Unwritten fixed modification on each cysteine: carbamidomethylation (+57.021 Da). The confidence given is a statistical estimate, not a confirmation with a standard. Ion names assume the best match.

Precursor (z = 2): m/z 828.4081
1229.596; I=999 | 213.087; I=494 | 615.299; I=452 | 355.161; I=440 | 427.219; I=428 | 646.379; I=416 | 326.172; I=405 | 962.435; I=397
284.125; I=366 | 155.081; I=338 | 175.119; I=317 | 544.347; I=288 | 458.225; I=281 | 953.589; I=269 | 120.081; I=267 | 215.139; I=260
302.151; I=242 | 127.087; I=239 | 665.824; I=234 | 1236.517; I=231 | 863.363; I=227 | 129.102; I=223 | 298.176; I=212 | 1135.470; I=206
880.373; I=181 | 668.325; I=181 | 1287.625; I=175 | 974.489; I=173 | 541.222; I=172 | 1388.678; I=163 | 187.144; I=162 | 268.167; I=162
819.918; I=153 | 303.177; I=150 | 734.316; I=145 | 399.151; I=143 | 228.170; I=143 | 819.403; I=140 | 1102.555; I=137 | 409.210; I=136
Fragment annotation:
* 175.119 = y1 +R
* 734.316 = y6
* 863.363 = y7 +E
* 962.435 = y8 +V
* 1229.596 = y11 +PAV
* 615.299 = y11(2+)
* 665.824 = y12(2+) +T
* 213.087 = b2 +[Delta:H(2)C(2)]-EG
* 326.172 = b3 +I
* 427.219 = b4 +T
* 409.210 = b4-18
* 298.176 = a3
* 819.403 = precursor-18(2+)
* 187.144 = int(IT-28)
* 215.139 = int(IT)
* 268.167 = int(PAV)
Candidate: [Delta:H(2)C(2)]-EGITPAVVEGDSYHR
Probability: 90%
Calculated mass: 1654.7951 Da | Explained intensity: 48% | Cleavages seen: 7 of 14 | Observed mass: 1654.802 Da | Order not fixed by the main ion series: E1-G2, P5-V7, G10-H14

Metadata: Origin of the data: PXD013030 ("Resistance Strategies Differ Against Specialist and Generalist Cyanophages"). Conditions of this sample: organism: Synechococcus; treatment: cyanophage infection. The digesting enzyme was trypsin. The measurements used Q Exactive as the mass spectrometer and HCD for fragmentation.